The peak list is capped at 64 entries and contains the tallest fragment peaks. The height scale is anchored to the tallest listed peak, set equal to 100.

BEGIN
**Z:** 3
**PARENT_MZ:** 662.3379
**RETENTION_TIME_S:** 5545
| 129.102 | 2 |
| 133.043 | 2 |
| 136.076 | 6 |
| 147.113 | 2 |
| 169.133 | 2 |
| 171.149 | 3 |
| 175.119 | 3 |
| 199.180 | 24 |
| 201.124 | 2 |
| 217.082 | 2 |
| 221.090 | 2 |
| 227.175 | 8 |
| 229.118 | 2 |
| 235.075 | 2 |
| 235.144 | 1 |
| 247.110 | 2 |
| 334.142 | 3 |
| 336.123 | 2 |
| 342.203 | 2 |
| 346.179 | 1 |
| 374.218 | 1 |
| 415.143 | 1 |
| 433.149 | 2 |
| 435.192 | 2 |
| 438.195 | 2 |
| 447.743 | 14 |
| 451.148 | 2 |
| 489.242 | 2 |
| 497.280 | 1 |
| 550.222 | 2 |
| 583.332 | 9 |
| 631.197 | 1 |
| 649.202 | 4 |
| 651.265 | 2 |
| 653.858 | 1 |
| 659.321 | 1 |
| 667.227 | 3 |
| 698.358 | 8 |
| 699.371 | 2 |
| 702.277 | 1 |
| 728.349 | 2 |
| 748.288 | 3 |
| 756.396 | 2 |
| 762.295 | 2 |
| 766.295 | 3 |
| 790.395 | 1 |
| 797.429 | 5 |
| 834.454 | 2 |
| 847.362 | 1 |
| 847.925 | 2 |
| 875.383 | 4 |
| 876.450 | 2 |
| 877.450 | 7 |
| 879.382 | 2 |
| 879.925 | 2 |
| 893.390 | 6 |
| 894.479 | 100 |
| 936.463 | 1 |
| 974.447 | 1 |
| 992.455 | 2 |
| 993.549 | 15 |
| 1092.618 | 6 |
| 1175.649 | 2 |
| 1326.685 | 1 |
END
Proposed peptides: {"LLDTDTSM(+15.99)VVPVDTH(+57.02)IR": "more likely than not"}
Observed mass: 1983.992 Da
Fragment ions: 175.119 (y1), 583.332 (y4), 698.358 (y5), 797.429 (y6), 894.479 (y7), 447.743 (y7++), 993.549 (y8), 497.280 (y8++), 1092.618 (y9), 1326.685 (y11), 879.925 (y15++), 936.463 (y16++), 227.175 (b2), 342.203 (b3), 659.321 (b6), 893.390 (b8), 992.455 (b9), 877.450 (y7-NH3), 1175.649 (y10-CH4SO), 847.925 (y15-CH4SO++), 728.349 (b7-H2O), 875.383 (b8-H2O), 974.447 (b9-H2O), 199.180 (a2), 201.124 (internal LD-CO), 217.082 (internal DT), 229.118 (internal LD), 235.075 (internal SM(+15.99)), 247.110 (internal M(+15.99)V), 334.142 (internal SM(+15.99)V), 336.123 (internal TSM(+15.99)), 346.179 (internal M(+15.99)VV), 435.192 (internal TSM(+15.99)V), 451.148 (internal DTSM(+15.99))

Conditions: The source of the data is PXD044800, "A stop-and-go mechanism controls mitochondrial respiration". Derived from Saccharomyces cerevisiae. Recorded for this sample: material: mitochondria. enzyme=trypsin. Spectrometer: Orbitrap Exploris 480.